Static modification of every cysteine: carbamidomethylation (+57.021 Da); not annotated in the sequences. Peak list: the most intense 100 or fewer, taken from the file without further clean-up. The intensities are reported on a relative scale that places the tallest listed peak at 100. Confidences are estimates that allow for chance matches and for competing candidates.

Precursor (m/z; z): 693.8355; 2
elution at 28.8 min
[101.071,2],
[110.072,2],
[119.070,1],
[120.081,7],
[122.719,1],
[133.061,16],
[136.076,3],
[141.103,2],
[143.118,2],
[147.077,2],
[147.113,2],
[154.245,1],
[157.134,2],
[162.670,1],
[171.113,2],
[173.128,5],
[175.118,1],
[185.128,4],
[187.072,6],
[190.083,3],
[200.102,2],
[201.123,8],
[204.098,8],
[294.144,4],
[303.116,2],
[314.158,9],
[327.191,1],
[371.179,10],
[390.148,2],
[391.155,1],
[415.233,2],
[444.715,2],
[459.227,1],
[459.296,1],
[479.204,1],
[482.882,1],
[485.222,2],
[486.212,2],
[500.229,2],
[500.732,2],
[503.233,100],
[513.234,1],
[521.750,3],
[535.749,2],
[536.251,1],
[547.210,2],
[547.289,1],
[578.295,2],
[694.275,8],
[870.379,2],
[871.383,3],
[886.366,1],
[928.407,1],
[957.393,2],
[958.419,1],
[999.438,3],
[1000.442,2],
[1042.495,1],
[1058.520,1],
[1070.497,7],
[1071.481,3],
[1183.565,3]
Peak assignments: 133.061 [y1], 204.098 [y2], 201.123 [b2], 120.081 [F immonium], 1070.497 [b9], 187.072 [y2-17], 173.128 [a2], 1183.565 [b10], 871.383 [b7], 999.438 [b8], 535.749 [b9(2+)], 500.229 [b8(2+)], 101.071 [Q immonium], 110.072 [H immonium], 500.732 [b8(2+) iso1], 1000.442 [b8 iso1], 1042.495 [a9], 536.251 [b9(2+) iso1], 459.227 [b4-18]
Rank 1: LSFEEHQQALAN
Reliability: secure, 99%
Calculated mass: 1385.6575 Da
Error: -0.8 ppm
Share of listed intensity explained: 29%
Bonds covered: 6 of 11
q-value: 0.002
Stretches of unproven order: L1-S2, F3-Q7

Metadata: Cleaved with trypsin. Acquired on Q Exactive HF with HCD.